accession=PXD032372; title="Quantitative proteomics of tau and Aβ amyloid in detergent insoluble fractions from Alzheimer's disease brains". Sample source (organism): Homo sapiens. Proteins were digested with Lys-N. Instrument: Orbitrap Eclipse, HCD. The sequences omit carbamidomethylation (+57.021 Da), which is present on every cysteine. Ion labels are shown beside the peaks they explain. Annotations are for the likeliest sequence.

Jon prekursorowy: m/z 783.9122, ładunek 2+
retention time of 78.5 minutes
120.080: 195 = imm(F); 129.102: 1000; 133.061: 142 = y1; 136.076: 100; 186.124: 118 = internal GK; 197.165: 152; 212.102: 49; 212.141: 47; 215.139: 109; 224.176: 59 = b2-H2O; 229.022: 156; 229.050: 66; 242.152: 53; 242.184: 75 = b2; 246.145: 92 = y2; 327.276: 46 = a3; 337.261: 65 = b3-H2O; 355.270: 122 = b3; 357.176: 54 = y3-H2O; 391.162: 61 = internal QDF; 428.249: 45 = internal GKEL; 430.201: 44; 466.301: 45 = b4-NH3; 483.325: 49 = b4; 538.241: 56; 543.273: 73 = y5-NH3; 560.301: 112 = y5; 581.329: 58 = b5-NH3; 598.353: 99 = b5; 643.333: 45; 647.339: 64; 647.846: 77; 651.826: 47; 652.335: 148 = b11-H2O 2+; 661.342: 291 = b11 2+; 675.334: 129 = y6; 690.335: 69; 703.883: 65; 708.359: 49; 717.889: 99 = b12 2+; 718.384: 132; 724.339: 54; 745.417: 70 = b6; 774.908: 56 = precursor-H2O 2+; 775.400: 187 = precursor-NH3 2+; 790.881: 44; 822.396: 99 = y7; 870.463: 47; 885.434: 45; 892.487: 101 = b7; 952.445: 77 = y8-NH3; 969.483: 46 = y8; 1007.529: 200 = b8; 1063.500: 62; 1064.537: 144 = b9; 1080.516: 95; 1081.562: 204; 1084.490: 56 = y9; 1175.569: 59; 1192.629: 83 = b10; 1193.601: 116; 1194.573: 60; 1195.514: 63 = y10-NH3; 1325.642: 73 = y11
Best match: KLLQDFFN[Deamidated]GKELN (prob. 99%)
Modified residues: deamidation on N8
Formula: C72H111N17O22
Calculated monoisotopic mass: 1565.8090 Da
Precursor error: +0.6 ppm
Bonds covered: 11 of 12